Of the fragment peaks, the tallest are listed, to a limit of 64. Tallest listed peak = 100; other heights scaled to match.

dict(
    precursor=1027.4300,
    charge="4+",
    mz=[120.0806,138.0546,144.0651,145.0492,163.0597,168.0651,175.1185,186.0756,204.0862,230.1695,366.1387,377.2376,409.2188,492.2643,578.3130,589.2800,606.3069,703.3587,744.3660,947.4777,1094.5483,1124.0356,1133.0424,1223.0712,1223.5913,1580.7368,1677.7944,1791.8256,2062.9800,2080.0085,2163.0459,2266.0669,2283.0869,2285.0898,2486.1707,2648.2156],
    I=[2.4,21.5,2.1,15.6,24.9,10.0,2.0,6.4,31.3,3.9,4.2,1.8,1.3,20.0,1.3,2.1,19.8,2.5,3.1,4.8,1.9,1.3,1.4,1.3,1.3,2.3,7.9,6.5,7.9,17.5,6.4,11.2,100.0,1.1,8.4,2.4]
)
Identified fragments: [(175.1185, "y_1 +R"), (409.2188, "y_3 +SF"), (744.3660, "y_6 +STF"), (377.2376, "b_1 +[+229.1629]-F"), (492.2643, "b_2 +D"), (606.3069, "b_3 +N"), (703.3587, "b_4 +P"), (947.4777, "b_6 +PF"), (1094.5483, "b_7 +F"), (589.2800, "b_3-NH3"), (578.3130, "a_3"), (138.0546, "oxonium HexNAc fragment"), (144.0651, "oxonium HexNAc fragment"), (168.0651, "oxonium HexNAc-2H2O"), (186.0756, "oxonium HexNAc-H2O"), (204.0862, "oxonium HexNAc"), (366.1387, "oxonium HexHexNAc"), (2080.0085, "Y0"), (2283.0869, "Y1"), (2486.1707, "Y2"), (2648.2156, "Y3"), (120.0806, "immonium F"), (230.1695, "intact tag")]
Candidate: [+229.1629]-FDNPPFFQN[+2026.6870]STFSFR
Est. probability: 90%
Modifications: a TMT 6/10/11-plex tag on the N-terminus and an N-glycan of composition HexNAc2Hex10 on N9; Calculated monoisotopic mass: 4105.6923 Da; Precursor error: -0.3 ppm; Share of listed intensity explained: 75%; Source protein: L-dopachrome tautomerase (DCT, P40126); Residues: 334-348; Neutral mass: 4105.691 Da

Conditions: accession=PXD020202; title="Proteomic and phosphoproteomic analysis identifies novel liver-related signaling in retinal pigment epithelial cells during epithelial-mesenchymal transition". Origin (species): Homo sapiens. Experimental condition: strain: hiPSC-derived retinal pigment epithelium (from IMR-90 fibroblast iPSCs); material: cells. Proteins were subjected to digestion with trypsin. Analysis was carried out on Q Exactive. Peaks come from MaxQuant's processed lists, in which most multiply charged fragments are given as 1+.